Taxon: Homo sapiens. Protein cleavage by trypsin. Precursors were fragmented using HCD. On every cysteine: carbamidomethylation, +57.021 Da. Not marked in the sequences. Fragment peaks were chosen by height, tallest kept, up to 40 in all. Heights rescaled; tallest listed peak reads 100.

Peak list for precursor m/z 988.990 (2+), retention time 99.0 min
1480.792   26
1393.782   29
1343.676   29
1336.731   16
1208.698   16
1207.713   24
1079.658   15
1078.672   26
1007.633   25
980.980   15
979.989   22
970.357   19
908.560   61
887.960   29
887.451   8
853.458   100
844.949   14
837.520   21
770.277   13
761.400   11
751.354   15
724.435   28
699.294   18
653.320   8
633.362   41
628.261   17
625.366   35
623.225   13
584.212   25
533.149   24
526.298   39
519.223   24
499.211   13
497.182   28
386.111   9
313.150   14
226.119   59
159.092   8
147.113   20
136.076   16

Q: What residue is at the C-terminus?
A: K, lysine.

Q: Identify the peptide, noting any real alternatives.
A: [Gln->pyro-Glu]-QCPQSGEEAVALVVHLEK (confidence 99%)

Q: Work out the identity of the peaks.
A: 147.113 -> y(1)+ | 226.119 -> internal-PQ | 313.150 -> internal-PQS | 497.182 -> b(4)+ | 499.211 -> internal-PQSGE | 526.298 -> y(4)+ | 584.212 -> b(5)+ | 623.225 -> b(6)-H2O+ | 625.366 -> y(5)+ | 628.261 -> internal-PQSGEE | 724.435 -> y(6)+ | 770.277 -> b(7)+ | 837.520 -> y(7)+ | 844.949 -> y(16)-NH3++ | 853.458 -> y(16)++ | 908.560 -> y(8)+ | 970.357 -> b(9)+ | 979.989 -> precursor-H2O++ | 1007.633 -> y(9)+ | 1078.672 -> y(10)+ | 1207.713 -> y(11)+ | 1393.782 -> y(13)+ | 1480.792 -> y(14)+

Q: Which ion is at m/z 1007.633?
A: The peak at m/z 1007.633 belongs to y(9)+, i.e. the last 9 residues (VALVVHLEK), charge 1+.